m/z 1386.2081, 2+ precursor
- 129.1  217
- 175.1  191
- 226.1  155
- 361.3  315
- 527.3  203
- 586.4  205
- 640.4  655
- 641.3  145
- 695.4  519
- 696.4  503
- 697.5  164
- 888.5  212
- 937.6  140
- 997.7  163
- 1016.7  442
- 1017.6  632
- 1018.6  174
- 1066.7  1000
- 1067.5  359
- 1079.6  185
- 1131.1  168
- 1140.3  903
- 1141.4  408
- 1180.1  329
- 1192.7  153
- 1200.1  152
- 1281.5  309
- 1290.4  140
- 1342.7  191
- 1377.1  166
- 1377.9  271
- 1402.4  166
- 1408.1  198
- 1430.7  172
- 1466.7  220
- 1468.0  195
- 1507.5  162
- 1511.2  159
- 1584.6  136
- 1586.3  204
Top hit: LPGAWDPAAHQGGNGVLLEGELIDVSR, probability 90%
Modifications: none
Formula: C122H191N35O39
Theoretical neutral mass: 2770.4038 Da
Matched intensity: 39%
Bond coverage: 8 of 26
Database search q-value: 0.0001
Source protein: Arpin (ARPIN, Q7Z6K5)
Protein positions: 20-46
Ion assignments: 175.1 is y1 | 361.3 is y3 | 640.4 is b6 | 641.3 is b6 M+1 | 888.5 is y8 | 1016.7 is b10 | 1017.6 is y9 | 1018.6 is y9 M+1 | 1066.7 is y21^2+ | 1281.5 is y25^2+ | 1342.7 is y12 | 1377.1 is precursor-H2O^2+

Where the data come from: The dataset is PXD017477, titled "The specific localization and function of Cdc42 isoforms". Species of origin: Homo sapiens. Sample details: strain: HEK; material: cell lysate; extract: GFP-Trap immunoprecipitation, on-bead trypsin/LysC digest; time: 2 days after transfection. Proteins were subjected to digestion with trypsin. Instrument = Orbitrap Fusion; fragmentation = HCD. MS2 resolution: low (0.5 m/z tolerance).